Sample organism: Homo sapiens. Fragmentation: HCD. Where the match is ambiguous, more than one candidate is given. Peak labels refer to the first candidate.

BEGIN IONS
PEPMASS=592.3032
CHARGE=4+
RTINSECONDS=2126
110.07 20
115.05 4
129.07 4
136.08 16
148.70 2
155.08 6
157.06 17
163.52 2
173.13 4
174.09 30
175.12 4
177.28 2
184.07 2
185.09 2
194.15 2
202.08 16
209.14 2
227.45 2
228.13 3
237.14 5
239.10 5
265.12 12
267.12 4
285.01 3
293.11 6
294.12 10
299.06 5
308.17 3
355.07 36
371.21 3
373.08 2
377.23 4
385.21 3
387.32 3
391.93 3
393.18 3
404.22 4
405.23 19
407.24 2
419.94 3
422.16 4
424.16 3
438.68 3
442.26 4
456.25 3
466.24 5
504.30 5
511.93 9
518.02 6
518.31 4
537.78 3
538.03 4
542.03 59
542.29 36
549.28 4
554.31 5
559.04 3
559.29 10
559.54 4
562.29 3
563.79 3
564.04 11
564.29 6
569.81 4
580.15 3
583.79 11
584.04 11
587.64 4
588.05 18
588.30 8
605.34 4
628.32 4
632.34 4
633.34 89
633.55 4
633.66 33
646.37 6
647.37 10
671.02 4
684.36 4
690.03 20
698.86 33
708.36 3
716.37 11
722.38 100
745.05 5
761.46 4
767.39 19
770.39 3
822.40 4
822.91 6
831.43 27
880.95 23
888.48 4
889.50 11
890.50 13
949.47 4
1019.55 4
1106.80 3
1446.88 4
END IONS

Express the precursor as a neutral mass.
(m/z − 1.00728) × 4 = 2365.184 Da.

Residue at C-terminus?
Arginine, R.

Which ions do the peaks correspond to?
- y1, 175.12
- y4, 456.25
- y8²⁺, 442.26
- y10²⁺, 554.31
- y12²⁺, 633.34
- y13²⁺, 698.86
- y13³⁺, 466.24
- y14²⁺, 767.39
- y14³⁺, 511.93
- y15²⁺, 831.43
- y16²⁺, 880.95
- y16³⁺, 587.64
- y17²⁺, 949.47
- y18³⁺, 671.02
- y19³⁺, 690.03
- y20³⁺, 722.38
- y20⁴⁺, 542.03
- y21⁴⁺, 563.79
- b2, 202.08
- y15-H2O²⁺, 822.40
- y15-NH3²⁺, 822.91
- b2-H2O, 184.07
- a2, 174.09
- precursor-NH3⁴⁺, 588.05
- int PG, 155.08
- int SP, 185.09
- int HV-CO, 209.14
- int VQ, 228.13
- int HV, 237.14
- int GLH, 308.17
- int PGLH, 405.23
- int GLHV, 407.24
- int PGLHV, 504.30
- immonium H, 110.07
- y20⁴⁺ 13C, 542.29
- precursor-NH3⁴⁺ 13C, 588.30

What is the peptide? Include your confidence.
NSPGLHVQHMGTSHGITRPSPR 0.99